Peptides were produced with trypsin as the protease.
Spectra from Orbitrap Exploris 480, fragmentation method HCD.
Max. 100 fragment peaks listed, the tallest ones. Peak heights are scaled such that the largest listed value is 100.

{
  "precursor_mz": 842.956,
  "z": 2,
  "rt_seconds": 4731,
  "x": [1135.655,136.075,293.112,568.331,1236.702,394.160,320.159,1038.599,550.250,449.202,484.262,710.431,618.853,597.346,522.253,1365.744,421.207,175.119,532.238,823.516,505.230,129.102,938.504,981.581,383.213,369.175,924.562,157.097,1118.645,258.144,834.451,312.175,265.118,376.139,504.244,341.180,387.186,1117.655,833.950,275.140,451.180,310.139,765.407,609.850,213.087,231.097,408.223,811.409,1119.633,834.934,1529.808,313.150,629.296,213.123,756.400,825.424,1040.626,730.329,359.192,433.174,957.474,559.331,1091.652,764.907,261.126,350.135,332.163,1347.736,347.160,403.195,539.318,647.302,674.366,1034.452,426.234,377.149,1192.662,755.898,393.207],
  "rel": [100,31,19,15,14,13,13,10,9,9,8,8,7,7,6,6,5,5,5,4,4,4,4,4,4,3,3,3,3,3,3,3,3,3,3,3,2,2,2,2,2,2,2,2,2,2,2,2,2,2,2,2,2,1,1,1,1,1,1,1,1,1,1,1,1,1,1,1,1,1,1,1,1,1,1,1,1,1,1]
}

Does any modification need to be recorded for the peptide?
None to report.

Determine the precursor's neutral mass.
Subtract 1.00728 from the m/z and multiply the result by 2: 1683.897 Da.

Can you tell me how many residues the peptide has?
The peptide is 16 residues long.

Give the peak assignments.
175.119 y1+ +R, 312.175 y2+ +H, 383.213 y3+ +A, 484.262 y4+ +T, 597.346 y5+ +L, 710.431 y6+ +L, 823.516 y7+ +I, 924.562 y8+ +T, 981.581 y9+ +G, 1038.599 y10+ +G, 1135.655 y11+ +P, 568.331 y11++, 1236.702 y12+ +T, 618.853 y12++, 1365.744 y13+ +E, 764.907 y14++ +Y, 157.097 b2+ +GV, 320.159 b3+ +Y, 449.202 b4+ +E, 550.250 b5+ +T, 647.302 b6+ +P, 755.898 b15++, 1117.655 y11-H2O+, 559.331 y11-H2O++, 609.850 y12-H2O++, 1347.736 y13-H2O+, 674.366 y13-H2O++, 756.400 y14-NH3++, 532.238 b5-H2O+, 629.296 b6-H2O+, 957.474 b10-H2O+, 129.102 a2+, 421.207 a4+, 522.253 a5+, 833.950 prec-H2O++, 213.087 int. ET-H2O, 231.097 int. ET, 265.118 int. YE-CO, 293.112 int. YE, 313.150 int. TPGG, 394.160 int. YET, 426.234 int. PGGTI, 539.318 int. PGGTIL, 136.075 imm(Y), 765.407 y14++ iso1, 834.451 prec-H2O++ iso1

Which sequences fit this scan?
GVYETPGGTILLTAHR
ID confidence: 0.99
Runners-up: none

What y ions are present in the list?
y1, y2, y3, y4, y5, y6, y7, y8, y9, y10, y11, y12, y13 and y14.